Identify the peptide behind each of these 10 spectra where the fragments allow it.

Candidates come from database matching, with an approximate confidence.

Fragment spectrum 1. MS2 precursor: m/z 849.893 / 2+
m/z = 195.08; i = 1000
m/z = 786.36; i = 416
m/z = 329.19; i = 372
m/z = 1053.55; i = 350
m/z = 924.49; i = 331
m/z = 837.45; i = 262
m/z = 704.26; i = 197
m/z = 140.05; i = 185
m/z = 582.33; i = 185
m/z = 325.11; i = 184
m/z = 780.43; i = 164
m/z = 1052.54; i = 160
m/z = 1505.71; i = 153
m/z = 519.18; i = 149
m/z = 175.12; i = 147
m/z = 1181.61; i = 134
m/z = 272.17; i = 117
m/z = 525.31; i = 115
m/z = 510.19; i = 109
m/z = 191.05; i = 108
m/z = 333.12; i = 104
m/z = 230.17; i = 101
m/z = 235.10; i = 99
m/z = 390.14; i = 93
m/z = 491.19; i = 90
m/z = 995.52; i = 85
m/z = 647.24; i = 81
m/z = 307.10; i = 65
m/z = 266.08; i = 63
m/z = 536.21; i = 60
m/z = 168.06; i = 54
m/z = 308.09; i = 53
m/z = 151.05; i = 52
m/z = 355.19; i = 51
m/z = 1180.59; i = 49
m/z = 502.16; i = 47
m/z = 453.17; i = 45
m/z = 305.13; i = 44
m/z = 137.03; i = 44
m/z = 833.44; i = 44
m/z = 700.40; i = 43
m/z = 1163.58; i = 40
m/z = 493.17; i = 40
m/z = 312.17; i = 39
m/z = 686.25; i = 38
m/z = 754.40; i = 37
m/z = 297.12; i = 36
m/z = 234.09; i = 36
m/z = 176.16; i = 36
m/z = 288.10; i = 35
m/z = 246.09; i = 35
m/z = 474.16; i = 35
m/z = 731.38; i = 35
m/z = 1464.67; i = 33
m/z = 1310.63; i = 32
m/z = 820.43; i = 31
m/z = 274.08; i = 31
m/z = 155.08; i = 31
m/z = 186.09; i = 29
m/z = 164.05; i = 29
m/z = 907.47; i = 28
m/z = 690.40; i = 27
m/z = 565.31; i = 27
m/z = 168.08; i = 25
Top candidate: unassigned
Precursor neutral mass: 1697.771 Da

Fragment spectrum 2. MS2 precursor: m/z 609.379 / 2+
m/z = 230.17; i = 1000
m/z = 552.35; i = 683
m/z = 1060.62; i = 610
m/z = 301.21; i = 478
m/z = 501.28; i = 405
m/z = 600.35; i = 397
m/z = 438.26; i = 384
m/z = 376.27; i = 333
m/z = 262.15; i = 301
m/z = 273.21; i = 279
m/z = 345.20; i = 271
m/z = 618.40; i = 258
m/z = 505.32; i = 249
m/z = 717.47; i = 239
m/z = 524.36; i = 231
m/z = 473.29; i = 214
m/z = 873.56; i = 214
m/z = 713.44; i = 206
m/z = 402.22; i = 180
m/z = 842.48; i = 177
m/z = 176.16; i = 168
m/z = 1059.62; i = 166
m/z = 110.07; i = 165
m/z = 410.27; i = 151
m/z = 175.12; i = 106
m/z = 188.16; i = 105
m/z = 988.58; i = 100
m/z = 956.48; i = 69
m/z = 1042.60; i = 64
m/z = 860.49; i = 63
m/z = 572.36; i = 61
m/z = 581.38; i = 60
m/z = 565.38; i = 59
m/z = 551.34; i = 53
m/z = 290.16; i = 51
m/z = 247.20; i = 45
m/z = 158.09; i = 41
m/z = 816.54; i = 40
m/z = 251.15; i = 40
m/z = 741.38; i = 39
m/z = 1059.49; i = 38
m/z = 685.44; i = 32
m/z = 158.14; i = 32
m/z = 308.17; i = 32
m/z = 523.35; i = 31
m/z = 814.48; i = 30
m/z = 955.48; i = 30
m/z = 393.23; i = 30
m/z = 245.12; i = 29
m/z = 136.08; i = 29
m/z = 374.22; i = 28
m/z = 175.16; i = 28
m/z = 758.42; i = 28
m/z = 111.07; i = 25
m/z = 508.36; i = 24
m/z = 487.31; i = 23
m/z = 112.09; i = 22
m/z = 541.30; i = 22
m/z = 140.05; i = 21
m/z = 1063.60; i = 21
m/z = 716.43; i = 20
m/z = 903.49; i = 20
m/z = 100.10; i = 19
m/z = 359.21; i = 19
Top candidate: (+229.16)-DGVVIEK(+229.16), probable
Mods: a TMT 6/10/11-plex tag on the N-terminus and a TMT 6/10/11-plex tag on K7; Monoisotopic mass: 1216.7433 Da; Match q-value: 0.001; Precursor neutral mass: 1216.743 Da
Annotated peaks: 230.17 intact tag | 501.28 b3 | 600.35 b4 | 376.27 y1 | 345.20 b1 | 618.40 y3 | 505.32 y2 | 717.47 y4 | 473.29 a3 | 873.56 y6 | 713.44 b5 | 402.22 b2 | 842.48 b6 | 572.36 a4 | 816.54 y5 | 685.44 a5 | 814.48 a6 | 374.22 a2 | 487.31 y2-H2O

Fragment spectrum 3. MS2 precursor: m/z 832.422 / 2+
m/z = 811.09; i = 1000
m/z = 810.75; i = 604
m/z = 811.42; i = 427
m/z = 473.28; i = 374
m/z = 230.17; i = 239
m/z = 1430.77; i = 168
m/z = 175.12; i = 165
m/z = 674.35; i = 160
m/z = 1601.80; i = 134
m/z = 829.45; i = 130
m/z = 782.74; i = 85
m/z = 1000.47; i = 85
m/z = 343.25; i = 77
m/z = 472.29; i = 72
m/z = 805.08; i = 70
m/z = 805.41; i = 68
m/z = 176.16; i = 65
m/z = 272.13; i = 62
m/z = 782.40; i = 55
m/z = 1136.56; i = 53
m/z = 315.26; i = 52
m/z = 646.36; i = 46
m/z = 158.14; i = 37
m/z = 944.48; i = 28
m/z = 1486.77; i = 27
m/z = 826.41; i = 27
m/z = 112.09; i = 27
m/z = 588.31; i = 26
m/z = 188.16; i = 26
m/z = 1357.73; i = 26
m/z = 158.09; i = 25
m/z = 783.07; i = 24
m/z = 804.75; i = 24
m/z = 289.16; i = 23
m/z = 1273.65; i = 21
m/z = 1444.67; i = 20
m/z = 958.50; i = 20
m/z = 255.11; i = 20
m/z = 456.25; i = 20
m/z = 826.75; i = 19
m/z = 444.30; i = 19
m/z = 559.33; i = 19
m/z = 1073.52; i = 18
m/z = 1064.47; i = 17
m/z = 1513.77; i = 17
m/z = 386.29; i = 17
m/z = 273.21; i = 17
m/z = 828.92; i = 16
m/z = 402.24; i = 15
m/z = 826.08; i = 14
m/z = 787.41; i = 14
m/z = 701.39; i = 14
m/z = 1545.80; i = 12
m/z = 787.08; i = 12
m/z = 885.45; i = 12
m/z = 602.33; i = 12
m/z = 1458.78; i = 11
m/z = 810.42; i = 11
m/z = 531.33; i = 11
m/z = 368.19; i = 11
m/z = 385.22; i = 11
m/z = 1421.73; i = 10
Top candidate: (+229.16)-LTDDQM(+15.99)NQLNAR, uncertain
Precursor neutral mass: 1662.829 Da
Annotated peaks: 473.28 y4 | 230.17 intact tag | 175.12 y1 | 674.35 b4 | 343.25 b1 | 315.26 a1 | 646.36 a4 | 112.09 Imm-R-NH3 | 158.09 y1-NH3 | 456.25 y4-NH3 | 444.30 b2 | 559.33 b3 | 885.45 b6-CH4SO | 531.33 a3

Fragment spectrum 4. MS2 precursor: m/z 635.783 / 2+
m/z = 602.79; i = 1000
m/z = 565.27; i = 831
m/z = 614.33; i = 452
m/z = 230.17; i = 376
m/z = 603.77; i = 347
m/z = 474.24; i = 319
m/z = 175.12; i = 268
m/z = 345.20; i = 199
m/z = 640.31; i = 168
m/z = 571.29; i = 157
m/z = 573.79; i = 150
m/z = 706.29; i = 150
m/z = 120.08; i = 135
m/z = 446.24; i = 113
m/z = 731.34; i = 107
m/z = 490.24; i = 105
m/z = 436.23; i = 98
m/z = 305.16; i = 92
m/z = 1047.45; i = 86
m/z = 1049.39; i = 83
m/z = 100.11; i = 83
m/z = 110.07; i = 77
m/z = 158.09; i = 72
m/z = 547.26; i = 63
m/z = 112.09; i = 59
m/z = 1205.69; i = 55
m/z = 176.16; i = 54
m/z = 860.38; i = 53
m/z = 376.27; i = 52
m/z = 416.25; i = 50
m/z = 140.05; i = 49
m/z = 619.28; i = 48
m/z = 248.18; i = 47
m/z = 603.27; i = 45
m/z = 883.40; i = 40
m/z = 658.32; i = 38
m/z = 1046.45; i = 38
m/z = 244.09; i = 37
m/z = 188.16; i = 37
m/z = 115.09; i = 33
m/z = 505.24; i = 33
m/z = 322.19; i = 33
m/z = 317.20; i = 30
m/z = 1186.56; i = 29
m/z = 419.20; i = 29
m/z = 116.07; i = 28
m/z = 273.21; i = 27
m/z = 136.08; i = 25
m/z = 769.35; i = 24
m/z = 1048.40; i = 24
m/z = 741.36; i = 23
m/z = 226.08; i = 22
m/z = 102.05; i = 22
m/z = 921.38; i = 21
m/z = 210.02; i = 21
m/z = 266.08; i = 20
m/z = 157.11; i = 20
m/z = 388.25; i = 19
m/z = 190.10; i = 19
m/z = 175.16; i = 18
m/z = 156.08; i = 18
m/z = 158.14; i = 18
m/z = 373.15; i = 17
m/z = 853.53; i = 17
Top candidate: none found
Precursor neutral mass: 1269.551 Da

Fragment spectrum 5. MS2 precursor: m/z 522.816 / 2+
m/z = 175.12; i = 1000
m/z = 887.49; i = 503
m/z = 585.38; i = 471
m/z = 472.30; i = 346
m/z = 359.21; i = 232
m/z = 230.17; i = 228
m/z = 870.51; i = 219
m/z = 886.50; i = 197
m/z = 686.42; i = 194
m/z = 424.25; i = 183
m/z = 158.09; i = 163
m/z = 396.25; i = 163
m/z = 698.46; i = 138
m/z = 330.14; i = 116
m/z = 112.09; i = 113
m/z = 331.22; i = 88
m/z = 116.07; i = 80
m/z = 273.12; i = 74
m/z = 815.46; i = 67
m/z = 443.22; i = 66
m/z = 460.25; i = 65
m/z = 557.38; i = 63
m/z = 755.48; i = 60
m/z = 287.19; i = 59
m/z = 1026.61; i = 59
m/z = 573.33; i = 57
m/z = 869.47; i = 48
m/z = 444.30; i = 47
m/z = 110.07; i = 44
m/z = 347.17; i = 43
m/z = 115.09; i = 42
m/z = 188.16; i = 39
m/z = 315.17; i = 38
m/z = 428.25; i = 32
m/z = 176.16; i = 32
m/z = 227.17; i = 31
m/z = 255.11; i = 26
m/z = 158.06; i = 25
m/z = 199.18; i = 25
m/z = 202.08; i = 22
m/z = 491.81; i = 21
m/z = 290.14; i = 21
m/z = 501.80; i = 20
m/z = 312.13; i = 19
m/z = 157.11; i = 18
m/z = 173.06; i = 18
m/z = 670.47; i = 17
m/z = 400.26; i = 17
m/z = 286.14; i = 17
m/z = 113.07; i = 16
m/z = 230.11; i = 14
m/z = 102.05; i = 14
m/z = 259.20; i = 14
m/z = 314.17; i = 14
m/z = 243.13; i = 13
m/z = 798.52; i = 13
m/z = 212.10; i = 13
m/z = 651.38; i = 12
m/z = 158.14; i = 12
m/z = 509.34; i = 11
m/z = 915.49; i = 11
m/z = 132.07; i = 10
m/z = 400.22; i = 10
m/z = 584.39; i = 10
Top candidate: (+229.16)-EIIVADR, uncertain
Precursor neutral mass: 1043.617 Da
Annotated peaks: 175.12 y1 | 585.38 b3 | 472.30 b2 | 359.21 b1 | 230.17 intact tag | 870.51 b6 | 686.42 y6 | 158.09 y1-NH3 | 112.09 Imm-R-NH3 | 331.22 a1 | 273.12 y2-NH3 | 443.22 y4-NH3 | 460.25 y4 | 557.38 a3 | 755.48 b5 | 573.33 y5 | 444.30 a2 | 227.17 int. II | 199.18 int. II-CO | 290.14 y2 | 157.11 y1-H2O | 286.14 int. VAD | 102.05 Imm-E

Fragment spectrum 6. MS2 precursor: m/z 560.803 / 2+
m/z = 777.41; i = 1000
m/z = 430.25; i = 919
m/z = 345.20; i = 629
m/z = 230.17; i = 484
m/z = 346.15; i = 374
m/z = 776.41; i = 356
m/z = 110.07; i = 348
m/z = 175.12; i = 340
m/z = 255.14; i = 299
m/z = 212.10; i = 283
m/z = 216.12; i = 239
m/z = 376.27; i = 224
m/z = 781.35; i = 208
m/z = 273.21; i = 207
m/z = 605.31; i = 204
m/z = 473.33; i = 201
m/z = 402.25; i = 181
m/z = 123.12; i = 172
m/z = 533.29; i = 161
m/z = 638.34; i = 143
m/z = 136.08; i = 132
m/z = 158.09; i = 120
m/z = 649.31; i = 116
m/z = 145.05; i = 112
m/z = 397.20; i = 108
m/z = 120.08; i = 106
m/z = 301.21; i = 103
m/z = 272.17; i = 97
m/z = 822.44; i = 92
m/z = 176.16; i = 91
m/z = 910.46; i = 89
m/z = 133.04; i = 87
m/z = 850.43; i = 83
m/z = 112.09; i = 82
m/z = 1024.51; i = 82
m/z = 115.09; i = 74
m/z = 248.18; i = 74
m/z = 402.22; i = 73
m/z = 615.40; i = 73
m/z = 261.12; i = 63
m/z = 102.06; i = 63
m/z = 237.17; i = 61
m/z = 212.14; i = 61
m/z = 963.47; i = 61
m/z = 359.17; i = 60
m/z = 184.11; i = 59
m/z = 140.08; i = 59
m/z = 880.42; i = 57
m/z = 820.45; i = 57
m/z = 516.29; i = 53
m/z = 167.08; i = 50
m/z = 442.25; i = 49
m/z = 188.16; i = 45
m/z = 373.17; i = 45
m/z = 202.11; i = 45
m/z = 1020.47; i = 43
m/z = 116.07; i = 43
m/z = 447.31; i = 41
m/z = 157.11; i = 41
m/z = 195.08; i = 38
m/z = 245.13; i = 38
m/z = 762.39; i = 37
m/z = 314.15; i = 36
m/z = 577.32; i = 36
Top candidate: (+229.16)-DPYPFPR, uncertain
Precursor neutral mass: 1119.591 Da
Annotated peaks: 345.20 b1 | 230.17 intact tag | 776.41 y6 | 175.12 y1 | 255.14 y2-NH3 | 605.31 b3 | 136.08 Imm-Y | 158.09 y1-NH3 | 120.08 Imm-F | 272.17 y2 | 112.09 Imm-R-NH3 | 516.29 y4 | 442.25 b2 | 157.11 y1-H2O | 577.32 a3

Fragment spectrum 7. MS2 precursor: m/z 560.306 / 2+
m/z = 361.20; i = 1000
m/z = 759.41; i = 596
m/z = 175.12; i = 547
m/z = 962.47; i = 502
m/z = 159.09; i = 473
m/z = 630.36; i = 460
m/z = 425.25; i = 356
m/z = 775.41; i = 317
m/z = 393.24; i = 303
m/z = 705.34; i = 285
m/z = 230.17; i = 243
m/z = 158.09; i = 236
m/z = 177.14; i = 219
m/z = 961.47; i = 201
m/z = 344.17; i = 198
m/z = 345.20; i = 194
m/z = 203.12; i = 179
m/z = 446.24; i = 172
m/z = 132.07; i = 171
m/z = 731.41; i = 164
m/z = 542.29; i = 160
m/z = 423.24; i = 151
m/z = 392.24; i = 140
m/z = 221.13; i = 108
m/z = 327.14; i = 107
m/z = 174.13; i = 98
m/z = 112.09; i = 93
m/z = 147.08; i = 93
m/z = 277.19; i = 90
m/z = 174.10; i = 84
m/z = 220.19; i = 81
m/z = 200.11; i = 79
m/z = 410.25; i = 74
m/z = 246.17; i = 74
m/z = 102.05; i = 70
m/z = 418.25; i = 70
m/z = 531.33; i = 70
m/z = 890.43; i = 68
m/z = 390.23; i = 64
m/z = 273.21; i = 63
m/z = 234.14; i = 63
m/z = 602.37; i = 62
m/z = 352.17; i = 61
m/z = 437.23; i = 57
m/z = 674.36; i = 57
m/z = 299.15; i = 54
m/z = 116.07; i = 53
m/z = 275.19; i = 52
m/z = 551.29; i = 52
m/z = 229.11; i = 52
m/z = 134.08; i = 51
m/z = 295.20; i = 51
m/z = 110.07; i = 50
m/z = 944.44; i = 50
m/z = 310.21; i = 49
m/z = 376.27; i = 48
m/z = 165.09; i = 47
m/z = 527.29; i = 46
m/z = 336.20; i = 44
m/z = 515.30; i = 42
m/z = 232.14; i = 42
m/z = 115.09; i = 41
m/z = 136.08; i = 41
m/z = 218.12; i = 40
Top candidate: (+229.16)-DTLAEWR, uncertain
Precursor neutral mass: 1118.597 Da
Annotated peaks: 361.20 y2 | 759.41 b5 | 175.12 y1 | 159.09 Imm-W | 630.36 b4 | 775.41 y6 | 230.17 intact tag | 158.09 y1-NH3 | 344.17 y2-NH3 | 345.20 b1 | 446.24 b2 | 731.41 a5 | 112.09 Imm-R-NH3 | 102.05 Imm-E | 418.25 a2 | 531.33 a3 | 602.37 a4 | 674.36 y5 | 551.29 precursor-H2O++

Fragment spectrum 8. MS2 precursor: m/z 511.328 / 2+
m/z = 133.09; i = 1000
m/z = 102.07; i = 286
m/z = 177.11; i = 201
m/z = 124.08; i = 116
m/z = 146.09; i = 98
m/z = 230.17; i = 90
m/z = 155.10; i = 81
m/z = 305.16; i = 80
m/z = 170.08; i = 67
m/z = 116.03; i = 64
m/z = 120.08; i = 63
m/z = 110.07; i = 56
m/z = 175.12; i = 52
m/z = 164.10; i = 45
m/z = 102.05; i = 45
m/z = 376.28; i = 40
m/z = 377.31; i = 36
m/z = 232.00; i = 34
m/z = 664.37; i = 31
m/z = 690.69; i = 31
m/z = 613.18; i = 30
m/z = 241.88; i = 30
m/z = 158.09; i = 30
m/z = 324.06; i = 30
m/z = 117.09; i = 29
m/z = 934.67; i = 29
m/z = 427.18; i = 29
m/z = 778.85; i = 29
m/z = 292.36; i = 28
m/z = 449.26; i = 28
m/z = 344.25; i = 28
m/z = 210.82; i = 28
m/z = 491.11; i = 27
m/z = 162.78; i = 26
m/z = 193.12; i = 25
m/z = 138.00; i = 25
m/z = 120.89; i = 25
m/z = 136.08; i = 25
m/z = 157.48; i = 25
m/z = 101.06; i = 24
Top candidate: no reliable match
Precursor neutral mass: 1020.641 Da

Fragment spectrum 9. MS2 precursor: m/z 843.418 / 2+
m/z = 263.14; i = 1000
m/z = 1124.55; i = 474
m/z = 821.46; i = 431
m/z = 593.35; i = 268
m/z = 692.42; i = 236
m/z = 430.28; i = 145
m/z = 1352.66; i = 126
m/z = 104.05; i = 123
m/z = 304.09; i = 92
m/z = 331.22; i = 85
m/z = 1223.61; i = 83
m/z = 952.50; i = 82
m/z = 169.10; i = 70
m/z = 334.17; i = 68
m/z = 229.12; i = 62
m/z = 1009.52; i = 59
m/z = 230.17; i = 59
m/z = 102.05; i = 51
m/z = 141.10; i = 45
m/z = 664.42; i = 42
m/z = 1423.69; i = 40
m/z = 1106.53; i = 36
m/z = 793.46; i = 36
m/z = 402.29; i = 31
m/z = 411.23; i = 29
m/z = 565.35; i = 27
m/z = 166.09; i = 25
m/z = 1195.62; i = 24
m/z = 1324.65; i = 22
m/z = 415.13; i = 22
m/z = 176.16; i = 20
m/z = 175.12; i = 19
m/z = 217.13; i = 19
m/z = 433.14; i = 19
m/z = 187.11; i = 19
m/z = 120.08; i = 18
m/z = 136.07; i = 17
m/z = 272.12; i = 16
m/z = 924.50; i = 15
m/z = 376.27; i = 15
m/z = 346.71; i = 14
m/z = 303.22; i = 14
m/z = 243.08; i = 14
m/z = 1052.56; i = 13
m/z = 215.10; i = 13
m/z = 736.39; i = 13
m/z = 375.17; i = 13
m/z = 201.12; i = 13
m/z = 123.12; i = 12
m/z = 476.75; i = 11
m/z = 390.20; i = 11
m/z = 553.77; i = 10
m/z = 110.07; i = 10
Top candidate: (+229.16)-TVYVEMGDVEAPF, secure
Mods: a TMT 6/10/11-plex tag on the N-terminus; Monoisotopic mass: 1684.8221 Da; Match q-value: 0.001; Precursor neutral mass: 1684.821 Da
Annotated peaks: 263.14 y2 | 1124.55 b8 | 821.46 b5 | 593.35 b3 | 692.42 b4 | 430.28 b2 | 1352.66 b10 | 104.05 Imm-M | 304.09 int. MGD | 331.22 b1 | 1223.61 b9 | 952.50 b6 | 169.10 int. AP | 334.17 y3 | 229.12 int. VE | 1009.52 b7 | 230.17 intact tag | 102.05 Imm-E | 141.10 int. AP-CO | 664.42 a4 | 1423.69 b11 | 1106.53 b8-H2O | 793.46 a5 | 402.29 a2 | 565.35 a3 | 166.09 y1 | 1195.62 a9 | 1324.65 a10 | 433.14 int. EMGD | 187.11 int. DV-CO | 120.08 Imm-F | 136.07 Imm-Y | 272.12 int. GDV | 924.50 a6 | 303.22 a1 | 215.10 int. DV | 201.12 int. VE-CO

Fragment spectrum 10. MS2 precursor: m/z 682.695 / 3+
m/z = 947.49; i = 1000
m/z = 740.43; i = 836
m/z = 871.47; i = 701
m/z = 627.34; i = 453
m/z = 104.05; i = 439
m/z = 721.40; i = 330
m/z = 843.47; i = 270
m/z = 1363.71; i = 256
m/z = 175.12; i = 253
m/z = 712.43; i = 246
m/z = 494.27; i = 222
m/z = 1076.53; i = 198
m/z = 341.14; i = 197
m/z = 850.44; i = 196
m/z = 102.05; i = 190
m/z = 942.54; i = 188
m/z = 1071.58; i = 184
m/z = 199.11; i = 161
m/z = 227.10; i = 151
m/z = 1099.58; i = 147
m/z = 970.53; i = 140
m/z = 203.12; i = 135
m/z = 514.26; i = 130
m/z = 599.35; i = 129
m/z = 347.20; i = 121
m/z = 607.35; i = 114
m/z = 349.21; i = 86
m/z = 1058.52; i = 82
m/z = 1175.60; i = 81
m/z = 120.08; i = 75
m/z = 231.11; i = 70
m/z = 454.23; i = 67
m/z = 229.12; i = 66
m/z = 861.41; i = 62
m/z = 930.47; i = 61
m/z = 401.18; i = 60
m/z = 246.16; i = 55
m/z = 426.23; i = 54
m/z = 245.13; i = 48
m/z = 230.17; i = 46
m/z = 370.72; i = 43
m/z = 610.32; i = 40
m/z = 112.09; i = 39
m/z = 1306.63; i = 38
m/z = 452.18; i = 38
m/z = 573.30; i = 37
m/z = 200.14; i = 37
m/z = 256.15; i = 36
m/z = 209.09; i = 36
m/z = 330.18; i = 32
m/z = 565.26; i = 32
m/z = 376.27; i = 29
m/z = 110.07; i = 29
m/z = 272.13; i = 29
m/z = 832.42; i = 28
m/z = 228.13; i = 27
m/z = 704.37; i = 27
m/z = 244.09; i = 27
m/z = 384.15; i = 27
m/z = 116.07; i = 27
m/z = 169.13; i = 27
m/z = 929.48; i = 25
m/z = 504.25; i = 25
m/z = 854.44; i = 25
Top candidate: not identified
Precursor neutral mass: 2045.063 Da

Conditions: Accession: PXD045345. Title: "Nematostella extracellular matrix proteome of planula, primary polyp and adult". Source species: Nematostella vectensis. The sample was digested using trypsin. Run on Q Exactive.